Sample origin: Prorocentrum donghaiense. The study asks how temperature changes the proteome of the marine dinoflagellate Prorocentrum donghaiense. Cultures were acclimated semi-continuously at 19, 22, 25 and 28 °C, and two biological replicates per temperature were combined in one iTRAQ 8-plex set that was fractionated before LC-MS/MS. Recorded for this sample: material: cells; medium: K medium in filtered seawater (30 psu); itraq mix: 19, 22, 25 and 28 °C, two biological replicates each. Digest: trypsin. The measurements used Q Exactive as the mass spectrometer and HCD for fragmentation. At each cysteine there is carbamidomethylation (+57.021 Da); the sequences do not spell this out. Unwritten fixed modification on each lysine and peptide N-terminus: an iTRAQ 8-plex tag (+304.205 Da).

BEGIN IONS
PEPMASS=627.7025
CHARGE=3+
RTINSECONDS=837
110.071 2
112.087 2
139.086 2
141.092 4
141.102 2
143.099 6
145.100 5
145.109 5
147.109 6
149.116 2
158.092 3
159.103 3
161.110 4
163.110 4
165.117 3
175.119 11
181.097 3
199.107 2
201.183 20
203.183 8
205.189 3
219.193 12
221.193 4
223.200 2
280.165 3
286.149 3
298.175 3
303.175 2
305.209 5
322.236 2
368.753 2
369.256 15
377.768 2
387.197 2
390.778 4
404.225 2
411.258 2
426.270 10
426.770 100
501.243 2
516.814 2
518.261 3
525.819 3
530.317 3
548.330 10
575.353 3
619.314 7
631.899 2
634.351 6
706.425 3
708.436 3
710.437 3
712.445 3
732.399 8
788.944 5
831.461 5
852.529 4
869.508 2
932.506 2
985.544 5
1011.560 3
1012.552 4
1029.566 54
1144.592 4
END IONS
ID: KDPTVITNTQR [very high]
Formula: C67[13C]14H141N23[15N]2O25 | Intensity explained: 62% | Source protein: Phosphoglycerate kinase (PCOR1329_LOCUS60961, A0ABN9VWM9)
Explained peaks: 112.087: imm(R-NH3), 158.092: y1-NH3, 175.119: y1, 181.097: int. PT-H2O, 199.107: int. PT, 280.165: int. PTV-H2O, 286.149: y2-NH3, 298.175: int. PTV, 303.175: y2, 305.209: cleaved tag, 369.256: b1 2+, 387.197: y3-NH3, 404.225: y3, 411.258: int. PTVI, 426.770: b2 2+, 501.243: y4-NH3, 516.814: b4-H2O 2+, 518.261: y4, 525.819: b4 2+, 575.353: b5 2+, 619.314: y5, 631.899: b6 2+, 732.399: y6, 831.461: y7, 852.529: b2, 932.506: y8, 1011.560: y9-H2O, 1012.552: y9-NH3, 1029.566: y9, 1144.592: y10